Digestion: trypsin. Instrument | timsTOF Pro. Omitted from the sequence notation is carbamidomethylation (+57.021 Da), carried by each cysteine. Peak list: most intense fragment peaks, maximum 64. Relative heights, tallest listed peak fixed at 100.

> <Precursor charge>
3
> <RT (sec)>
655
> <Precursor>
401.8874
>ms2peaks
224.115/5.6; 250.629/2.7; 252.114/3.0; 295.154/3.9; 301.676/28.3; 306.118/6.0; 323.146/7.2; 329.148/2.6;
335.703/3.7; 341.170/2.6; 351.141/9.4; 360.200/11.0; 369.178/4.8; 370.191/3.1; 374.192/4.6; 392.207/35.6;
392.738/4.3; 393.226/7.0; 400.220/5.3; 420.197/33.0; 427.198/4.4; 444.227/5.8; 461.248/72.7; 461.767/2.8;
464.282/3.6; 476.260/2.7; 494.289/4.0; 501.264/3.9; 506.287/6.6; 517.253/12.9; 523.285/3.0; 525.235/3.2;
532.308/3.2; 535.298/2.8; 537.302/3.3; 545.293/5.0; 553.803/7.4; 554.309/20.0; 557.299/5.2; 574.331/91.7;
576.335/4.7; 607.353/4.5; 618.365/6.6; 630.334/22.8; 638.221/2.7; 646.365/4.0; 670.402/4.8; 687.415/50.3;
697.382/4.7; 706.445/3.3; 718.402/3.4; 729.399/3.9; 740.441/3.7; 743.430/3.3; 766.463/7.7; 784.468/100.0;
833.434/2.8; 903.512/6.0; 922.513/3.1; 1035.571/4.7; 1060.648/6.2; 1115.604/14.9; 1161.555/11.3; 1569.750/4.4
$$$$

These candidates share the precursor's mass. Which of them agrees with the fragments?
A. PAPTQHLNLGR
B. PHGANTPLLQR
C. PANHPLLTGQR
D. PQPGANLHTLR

PANHPLLTGQR, option C. A count of matched b and y ions gives 2 for A, 1 for B, 11 for C and 1 for D.

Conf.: good, 90%
Labelled peaks:
y3+	360.200
y4+	461.248
y5+	574.331
y6+	687.415
y7+	784.468
y7++	392.738
y9+	1035.571
y10++	553.803
b4+	420.197
b5+	517.253
b6+	630.334
y5-NH3+	557.299
y7-H2O+	766.463
y8-H2O+	903.512
y10-NH3++	545.293
a4+	392.207
ANH internal	323.146
LTGQ internal	400.220